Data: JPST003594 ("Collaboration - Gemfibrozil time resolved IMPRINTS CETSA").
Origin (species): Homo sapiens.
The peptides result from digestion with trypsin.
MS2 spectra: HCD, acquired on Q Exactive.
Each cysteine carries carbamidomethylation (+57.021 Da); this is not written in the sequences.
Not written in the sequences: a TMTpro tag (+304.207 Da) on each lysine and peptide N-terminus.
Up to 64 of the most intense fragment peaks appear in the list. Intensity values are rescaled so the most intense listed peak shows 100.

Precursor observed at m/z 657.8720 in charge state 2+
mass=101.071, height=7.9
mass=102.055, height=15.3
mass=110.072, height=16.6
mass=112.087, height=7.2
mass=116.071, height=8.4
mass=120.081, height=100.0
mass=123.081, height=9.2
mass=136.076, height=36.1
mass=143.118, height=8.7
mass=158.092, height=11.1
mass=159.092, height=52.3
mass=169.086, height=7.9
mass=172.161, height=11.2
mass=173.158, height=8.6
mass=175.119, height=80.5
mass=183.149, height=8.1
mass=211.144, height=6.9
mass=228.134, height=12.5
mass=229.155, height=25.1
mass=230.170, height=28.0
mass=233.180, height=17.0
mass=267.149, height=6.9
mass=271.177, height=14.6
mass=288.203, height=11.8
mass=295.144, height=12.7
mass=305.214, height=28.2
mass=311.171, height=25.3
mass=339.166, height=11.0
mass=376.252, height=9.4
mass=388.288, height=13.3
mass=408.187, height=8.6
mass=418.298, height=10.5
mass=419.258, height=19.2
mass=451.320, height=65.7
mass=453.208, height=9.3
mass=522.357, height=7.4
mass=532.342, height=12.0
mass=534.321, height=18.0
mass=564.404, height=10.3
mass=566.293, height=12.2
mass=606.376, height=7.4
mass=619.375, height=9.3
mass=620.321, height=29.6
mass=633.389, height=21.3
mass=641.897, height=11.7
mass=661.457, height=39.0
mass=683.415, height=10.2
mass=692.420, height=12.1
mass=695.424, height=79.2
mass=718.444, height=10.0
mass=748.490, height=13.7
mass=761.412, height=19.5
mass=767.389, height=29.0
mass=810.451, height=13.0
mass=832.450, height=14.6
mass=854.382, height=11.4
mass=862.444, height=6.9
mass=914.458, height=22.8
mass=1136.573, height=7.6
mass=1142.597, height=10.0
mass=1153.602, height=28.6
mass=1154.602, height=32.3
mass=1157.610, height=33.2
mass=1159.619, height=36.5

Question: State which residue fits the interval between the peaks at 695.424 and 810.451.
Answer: For a gap of 115.027, the match is asparagine (N) with deamidation, with residue mass 115.027.

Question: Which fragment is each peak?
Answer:
ion	m/z
y1 +R	175.119
y2 +L	288.203
y5 +FFI	695.424
y6 +N[Deamidated]	810.451
b1 +A	376.252
b3 +EN[Deamidated]	620.321
b4 +F	767.389
b5 +F	914.458
y1-NH3	158.092
y2-NH3	271.177
E immonium	102.055
R-NH3 immonium	112.087
F immonium	120.081
cleaved tag	305.214

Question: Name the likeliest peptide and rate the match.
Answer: AEN[Deamidated]FFILR
Est. probability: 0.99
Competing matches: none in contention